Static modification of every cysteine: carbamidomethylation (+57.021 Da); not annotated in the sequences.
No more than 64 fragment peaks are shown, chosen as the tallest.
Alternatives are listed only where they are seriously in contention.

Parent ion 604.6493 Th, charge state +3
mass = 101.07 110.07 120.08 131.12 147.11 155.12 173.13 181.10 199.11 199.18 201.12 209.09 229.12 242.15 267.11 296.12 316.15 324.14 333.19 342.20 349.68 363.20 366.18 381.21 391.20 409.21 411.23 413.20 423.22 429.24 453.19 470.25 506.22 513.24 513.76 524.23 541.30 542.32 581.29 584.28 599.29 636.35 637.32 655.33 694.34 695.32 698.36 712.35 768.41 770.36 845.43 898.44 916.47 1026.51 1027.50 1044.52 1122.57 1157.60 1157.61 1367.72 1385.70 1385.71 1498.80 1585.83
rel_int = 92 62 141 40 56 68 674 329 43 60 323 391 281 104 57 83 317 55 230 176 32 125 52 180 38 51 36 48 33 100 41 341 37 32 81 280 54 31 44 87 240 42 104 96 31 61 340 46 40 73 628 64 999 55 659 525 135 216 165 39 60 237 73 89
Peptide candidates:
  EPSIDLLQAFVEHWK [0.99]
PTMs: none; Elemental formula: C85H126N20O24; Precursor error: +0.4 ppm; Bond coverage: 12 of 14; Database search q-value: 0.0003
Identified fragments: imm Q 101.07 | imm H 110.07 | imm F 120.08 | y1 147.11 | internal-SI-CO 173.13 | a2 199.11 | internal-SI 201.12 | b2-H2O 209.09 | internal-ID 229.12 | internal-LQ 242.15 | internal-EH 267.11 | b3-H2O 296.12 | internal-SID 316.15 | internal-HW 324.14 | y2 333.19 | internal-IDL 342.20 | y5²⁺ 349.68 | internal-VEH 366.18 | b4-H2O 409.21 | internal-PSID 413.20 | y6²⁺ 423.22 | internal-SIDL 429.24 | internal-EHW 453.19 | y3 470.25 | internal-FVEH 513.24 | y8-H2O²⁺ 513.76 | b5-H2O 524.23 | y4-H2O 581.29 | y4 599.29 | b6-H2O 637.32 | b6 655.33 | y5 698.36 | b7 768.41 | y6 845.43 | y7 916.47 | y8-H2O 1026.51 | y8-NH3 1027.50 | y8 1044.52 | y9 1157.61 | y11-H2O 1367.72 | y11 1385.71 | y12 1498.80 | y13 1585.83

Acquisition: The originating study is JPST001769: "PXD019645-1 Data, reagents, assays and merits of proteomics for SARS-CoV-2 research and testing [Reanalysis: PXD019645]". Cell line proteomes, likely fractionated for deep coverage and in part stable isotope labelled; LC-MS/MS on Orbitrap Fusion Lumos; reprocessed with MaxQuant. Protease used: trypsin. Acquisition was done on Orbitrap Fusion Lumos.